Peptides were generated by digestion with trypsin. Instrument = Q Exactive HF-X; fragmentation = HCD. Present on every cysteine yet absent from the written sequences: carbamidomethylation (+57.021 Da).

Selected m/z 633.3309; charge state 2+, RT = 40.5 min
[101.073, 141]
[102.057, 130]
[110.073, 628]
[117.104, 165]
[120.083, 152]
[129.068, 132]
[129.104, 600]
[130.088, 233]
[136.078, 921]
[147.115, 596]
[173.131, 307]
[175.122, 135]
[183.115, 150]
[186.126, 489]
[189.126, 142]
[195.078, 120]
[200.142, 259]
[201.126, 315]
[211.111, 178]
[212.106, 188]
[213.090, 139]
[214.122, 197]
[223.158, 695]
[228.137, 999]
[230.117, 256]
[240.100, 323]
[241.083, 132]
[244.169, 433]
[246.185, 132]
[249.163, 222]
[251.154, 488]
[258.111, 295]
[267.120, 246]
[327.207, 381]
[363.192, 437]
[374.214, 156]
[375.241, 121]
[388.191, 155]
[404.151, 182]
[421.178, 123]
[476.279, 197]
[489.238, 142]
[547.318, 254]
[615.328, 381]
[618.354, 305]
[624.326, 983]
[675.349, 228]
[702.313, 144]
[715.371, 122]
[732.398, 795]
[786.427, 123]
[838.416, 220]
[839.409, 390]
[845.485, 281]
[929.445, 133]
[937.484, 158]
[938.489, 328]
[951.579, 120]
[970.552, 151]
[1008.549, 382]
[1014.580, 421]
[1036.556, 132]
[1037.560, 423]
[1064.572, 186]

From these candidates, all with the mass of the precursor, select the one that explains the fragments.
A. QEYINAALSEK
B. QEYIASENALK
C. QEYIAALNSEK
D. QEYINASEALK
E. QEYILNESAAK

A, i.e. QEYINAALSEK.

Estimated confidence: 99%
Explained peaks: 101.07: a1 | 102.06: imm E | 129.10: y1-H2O | 130.09: y1-NH3 | 136.08: imm Y | 147.12: y1 | 230.12: a2 | 240.10: b2-H2O | 241.08: b2-NH3 | 258.11: b2 | 363.19: y3 | 404.15: b3-NH3 | 421.18: b3 | 476.28: y4 | 547.32: y5 | 618.35: y6 | 624.33: parent-H2O++ | 702.31: b6-NH3 | 715.37: y7-NH3 | 732.40: y7 | 845.49: y8 | 1008.55: y9